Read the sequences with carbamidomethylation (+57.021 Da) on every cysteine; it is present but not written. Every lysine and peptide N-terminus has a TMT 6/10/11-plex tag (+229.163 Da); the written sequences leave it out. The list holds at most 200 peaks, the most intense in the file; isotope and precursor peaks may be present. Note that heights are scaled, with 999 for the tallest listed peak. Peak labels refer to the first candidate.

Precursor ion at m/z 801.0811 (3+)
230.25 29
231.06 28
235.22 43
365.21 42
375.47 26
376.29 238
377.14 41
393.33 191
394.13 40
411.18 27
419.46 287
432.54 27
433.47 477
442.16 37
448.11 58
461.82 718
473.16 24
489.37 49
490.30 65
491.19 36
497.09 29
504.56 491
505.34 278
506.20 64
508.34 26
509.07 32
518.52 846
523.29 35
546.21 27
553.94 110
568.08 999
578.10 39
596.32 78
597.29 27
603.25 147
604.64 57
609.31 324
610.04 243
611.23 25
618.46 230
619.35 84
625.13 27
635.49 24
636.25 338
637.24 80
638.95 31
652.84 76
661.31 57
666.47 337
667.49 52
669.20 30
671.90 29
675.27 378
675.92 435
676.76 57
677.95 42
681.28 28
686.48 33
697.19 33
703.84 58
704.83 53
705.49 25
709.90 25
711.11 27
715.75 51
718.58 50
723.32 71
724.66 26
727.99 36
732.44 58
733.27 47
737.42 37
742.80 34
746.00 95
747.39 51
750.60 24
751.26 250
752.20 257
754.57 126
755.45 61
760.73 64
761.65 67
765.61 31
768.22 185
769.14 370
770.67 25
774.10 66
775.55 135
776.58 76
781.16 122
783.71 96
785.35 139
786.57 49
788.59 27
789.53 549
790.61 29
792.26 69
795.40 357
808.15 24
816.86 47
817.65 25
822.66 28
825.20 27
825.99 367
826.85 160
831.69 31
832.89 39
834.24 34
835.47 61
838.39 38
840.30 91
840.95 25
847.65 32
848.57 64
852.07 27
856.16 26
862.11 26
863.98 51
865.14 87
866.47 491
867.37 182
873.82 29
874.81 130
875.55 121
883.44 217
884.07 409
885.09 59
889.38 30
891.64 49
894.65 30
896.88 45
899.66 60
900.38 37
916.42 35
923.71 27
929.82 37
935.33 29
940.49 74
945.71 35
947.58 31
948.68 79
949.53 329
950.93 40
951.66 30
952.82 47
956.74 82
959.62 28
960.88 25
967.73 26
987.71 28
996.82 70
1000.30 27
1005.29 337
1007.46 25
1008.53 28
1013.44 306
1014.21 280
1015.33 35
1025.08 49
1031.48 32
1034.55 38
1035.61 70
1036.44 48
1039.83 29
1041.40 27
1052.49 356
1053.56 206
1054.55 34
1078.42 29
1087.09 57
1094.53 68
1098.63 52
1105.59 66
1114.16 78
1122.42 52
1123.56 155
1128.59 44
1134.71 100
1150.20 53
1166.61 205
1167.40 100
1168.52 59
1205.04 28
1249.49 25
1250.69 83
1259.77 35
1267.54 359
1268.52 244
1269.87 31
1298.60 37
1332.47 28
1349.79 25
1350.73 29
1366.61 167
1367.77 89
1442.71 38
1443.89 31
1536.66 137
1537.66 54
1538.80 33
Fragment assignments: y1 376.29; y2 505.34; y3 636.25; y4 751.26; y5 866.47; y6 1052.49; y7 1166.61; y8 1267.54; y14^2 956.74; y15^2 1005.29; b1 393.33; b2 490.30; b3 603.25; b8 1134.71; b8^2 568.08; b9^2 618.46; b10 1349.79; b10^2 675.27; b11^2 768.22; b12^2 825.99; b13^2 883.44; b15^2 1013.44; b9-18^2 609.31; b10-18^2 666.47; a1 365.21; precursor-18^3 795.40; y1 M+1 377.14; b1 M+1 394.13; y2 M+1 506.20; y3 M+1 637.24; y5 M+1 867.37; y6 M+1 1053.56; y8 M+1 1268.52
ID: YPIE[Dehydrated]HGIITNWDDMEK (35%); else YPIEHGIIT[Dehydrated]NWDDMEK (5%)
The doubt is over which residue is modified.
Neutral mass: 2400.221 Da

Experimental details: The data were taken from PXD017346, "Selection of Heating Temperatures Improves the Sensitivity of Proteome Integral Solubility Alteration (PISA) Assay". Organism: Homo sapiens. Conditions of this sample: material: cell line lysate. Protease used: trypsin. Fragmentation was carried out by CID, with Orbitrap Fusion as the instrument. Fragments were measured at unit resolution, so match them within 0.5 m/z.